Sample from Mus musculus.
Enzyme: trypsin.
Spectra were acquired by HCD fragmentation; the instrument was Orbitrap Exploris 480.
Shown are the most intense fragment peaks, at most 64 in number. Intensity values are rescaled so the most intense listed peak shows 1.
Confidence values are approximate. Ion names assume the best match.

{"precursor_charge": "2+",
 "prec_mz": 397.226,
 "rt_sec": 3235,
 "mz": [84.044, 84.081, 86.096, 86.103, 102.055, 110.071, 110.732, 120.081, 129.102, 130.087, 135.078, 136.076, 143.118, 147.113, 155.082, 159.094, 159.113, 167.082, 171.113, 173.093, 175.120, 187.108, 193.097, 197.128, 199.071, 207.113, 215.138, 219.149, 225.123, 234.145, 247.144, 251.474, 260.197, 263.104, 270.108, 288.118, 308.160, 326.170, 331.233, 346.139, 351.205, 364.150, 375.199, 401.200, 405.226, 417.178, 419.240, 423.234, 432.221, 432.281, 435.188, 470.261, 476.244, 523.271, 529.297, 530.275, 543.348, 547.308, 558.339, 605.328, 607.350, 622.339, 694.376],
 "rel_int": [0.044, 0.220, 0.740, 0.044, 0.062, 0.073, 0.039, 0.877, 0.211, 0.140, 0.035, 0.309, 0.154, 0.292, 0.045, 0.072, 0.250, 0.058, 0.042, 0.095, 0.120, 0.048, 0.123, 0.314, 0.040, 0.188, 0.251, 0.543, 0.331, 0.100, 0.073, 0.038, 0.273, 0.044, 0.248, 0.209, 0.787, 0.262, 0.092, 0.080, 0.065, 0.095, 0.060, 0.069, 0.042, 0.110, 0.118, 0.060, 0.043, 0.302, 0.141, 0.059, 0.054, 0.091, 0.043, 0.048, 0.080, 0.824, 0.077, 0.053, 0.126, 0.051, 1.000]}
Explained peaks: 147.113 -> y1 | 260.197 -> y2 | 331.233 -> y3 | 432.281 -> y4 | 547.308 -> y5 | 694.376 -> y6 | 247.144 -> b2 | 129.102 -> y1-H2O | 130.087 -> y1-NH3 | 529.297 -> y5-H2O | 219.149 -> a2 | 155.082 -> int TA-H2O | 173.093 -> int TA | 263.104 -> int FD | 270.108 -> int DTA-H2O | 288.118 -> int DTA | 346.139 -> int FDT-H2O | 364.150 -> int FDT | 401.200 -> int DTAL | 435.188 -> int FDTA | 84.081 -> immonium K-NH3 | 86.096 -> immonium L/I | 120.081 -> immonium F
Sequence: VFDTALK
Reliability: very high, 99%
Molecular formula: C37H60N8O11
Calculated monoisotopic mass: 792.4382 Da
Intensity explained: 57%
Bonds covered: 6 of 6
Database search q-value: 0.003
Source protein: Interferon-activable protein 204 (Ifi204, P0DOV2)
Residues: 470-476
Species: Mus musculus